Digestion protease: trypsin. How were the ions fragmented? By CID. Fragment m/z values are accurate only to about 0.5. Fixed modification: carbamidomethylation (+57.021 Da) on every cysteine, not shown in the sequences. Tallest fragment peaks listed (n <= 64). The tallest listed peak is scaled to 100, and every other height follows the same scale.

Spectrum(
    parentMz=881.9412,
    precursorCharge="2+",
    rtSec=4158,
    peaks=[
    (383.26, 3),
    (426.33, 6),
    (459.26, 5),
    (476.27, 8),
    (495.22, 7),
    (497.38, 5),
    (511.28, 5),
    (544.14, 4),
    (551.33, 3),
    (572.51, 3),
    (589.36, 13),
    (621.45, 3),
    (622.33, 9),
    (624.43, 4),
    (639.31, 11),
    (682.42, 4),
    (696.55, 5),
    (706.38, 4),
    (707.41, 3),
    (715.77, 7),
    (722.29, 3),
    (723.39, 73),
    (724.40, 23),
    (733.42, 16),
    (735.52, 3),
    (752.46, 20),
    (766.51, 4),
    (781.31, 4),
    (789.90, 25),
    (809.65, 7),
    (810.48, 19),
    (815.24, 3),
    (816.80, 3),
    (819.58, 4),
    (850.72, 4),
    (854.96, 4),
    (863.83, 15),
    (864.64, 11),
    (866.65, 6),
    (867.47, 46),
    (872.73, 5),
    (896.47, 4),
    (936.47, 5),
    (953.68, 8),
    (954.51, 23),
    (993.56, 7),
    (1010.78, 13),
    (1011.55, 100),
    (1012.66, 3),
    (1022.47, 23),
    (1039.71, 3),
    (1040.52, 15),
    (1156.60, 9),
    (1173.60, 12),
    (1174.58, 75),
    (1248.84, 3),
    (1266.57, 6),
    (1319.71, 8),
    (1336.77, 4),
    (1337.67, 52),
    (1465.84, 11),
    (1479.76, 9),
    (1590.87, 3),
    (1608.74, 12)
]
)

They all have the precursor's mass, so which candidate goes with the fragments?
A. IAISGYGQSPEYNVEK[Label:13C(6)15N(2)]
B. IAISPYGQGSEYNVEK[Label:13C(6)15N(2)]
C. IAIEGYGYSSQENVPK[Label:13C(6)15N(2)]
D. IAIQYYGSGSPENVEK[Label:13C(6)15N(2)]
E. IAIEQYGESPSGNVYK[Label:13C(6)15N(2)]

Answer: D, IAIQYYGSGSPENVEK[Label:13C(6)15N(2)]. Looking at matched b and y ions, we get 9 for A, 8 for B, 10 for C, 22 for D and 6 for E.

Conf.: 0.99
Marked peaks: {"383.26": "y3", "426.33": "b4", "497.38": "y4", "589.36": "b5", "706.38": "y6-NH3", "723.39": "y6", "724.40": "y6 13C", "733.42": "y13(2+)", "735.52": "b6-NH3", "752.46": "b6", "789.90": "y14(2+)", "810.48": "y7", "867.47": "y8", "896.47": "b8", "954.51": "y9", "993.56": "y10-H2O", "1011.55": "y10", "1012.66": "y10 13C", "1022.47": "b10-H2O", "1040.52": "b10", "1156.60": "y11-H2O", "1174.58": "y11", "1266.57": "b12", "1319.71": "y12-H2O", "1337.67": "y12", "1465.84": "y13", "1479.76": "b14", "1590.87": "b15-H2O", "1608.74": "b15"}